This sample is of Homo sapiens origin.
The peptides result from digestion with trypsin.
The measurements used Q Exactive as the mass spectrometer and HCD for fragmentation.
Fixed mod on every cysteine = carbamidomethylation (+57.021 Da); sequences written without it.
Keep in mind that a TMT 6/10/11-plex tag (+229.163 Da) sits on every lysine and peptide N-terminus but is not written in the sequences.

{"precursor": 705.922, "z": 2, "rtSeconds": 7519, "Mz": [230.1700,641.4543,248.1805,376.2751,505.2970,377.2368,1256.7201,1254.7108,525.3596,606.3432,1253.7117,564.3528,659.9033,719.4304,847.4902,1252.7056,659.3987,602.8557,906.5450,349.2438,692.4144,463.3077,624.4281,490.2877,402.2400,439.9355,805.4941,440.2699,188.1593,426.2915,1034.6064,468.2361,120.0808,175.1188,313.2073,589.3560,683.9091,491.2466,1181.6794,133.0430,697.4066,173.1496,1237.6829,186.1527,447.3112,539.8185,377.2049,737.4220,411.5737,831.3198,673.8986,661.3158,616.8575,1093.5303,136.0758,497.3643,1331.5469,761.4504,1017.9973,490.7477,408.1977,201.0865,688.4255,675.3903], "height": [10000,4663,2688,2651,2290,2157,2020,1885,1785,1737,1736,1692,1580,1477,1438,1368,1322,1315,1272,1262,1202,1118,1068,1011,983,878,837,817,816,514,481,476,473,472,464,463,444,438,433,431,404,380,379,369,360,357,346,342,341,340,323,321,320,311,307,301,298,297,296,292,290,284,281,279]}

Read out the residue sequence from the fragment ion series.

With m/z 705.922 and charge 2+, the precursor has a neutral mass of 1409.829 Da.

Reading the y ions from the C-terminus, with water plus a proton (19.018) as the start:
y1 376.2751: +357.2573 = K(+229.16)
y2 463.3077: +87.0326 = S
y3 564.3528: +101.0451 = T
y4 692.4144: +128.0616 = Q
y5 805.4941: +113.0797 = L/I
y6 906.5450: +101.0509 = T
y7 1034.6064: +128.0614 = Q
What remains between the final y ion and the whole peptide (MH+)? 376.23 = F with the terminal +229.16

Take a proton (1.007) as the start and read the b series from the N-terminus:
b1 377.2368: +376.2295 = F with the terminal +229.16
b2 505.2970: +128.0602 = Q
b3 606.3432: +101.0462 = T
b4 719.4304: +113.0872 = L/I
b5 847.4902: +128.0598 = Q
Subtracting water and the last b ion from MH+: 545.34 = residues not identified by this step

The matching peptide is FQTLQTSK; 1409.828 Da is its calculated mass. The ladders do not distinguish L from I.

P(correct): 0.99
Interpreted peaks:
- 120.08: immonium F
- 230.17: whole tag
- 349.24: a1+
- 376.28: y1+
- 377.24: b1+
- 463.31: y2+
- 505.30: b2+
- 564.35: y3+
- 606.34: b3+
- 675.39: y4-NH3+
- 692.41: y4+
- 697.41: precursor-NH3++
- 719.43: b4+
- 805.49: y5+
- 847.49: b5+
- 906.55: y6+
- 1034.61: y7+